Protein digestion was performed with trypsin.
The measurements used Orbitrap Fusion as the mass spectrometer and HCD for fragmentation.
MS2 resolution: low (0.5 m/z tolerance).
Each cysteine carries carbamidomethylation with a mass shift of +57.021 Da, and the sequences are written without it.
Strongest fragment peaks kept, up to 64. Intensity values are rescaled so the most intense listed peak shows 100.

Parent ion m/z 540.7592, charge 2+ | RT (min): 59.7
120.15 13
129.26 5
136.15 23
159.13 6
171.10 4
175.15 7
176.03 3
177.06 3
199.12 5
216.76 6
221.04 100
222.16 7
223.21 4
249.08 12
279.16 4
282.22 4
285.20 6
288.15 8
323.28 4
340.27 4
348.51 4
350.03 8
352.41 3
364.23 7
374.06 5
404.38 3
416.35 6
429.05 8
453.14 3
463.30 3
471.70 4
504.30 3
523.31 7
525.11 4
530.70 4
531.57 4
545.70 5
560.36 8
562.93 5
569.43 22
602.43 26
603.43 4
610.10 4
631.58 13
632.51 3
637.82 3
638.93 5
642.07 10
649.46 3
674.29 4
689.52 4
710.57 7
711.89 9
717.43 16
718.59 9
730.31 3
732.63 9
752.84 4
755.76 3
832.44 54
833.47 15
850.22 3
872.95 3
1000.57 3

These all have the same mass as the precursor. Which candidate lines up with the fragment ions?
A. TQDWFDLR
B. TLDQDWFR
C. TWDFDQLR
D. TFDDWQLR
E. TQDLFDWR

Best fit: D
Totals of matched b and y ions: 3 for A, 1 for B, 4 for C, 8 for D and 1 for E.

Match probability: 0.99
Explained peaks:
221.04 a2
832.44 y6
602.43 y4
717.43 y5
833.47 y6 isotope
120.15 imm. F
249.08 b2
718.59 y5 isotope
288.15 y2
175.15 y1
364.23 b3
416.35 y3
159.13 imm. W
603.43 y4 isotope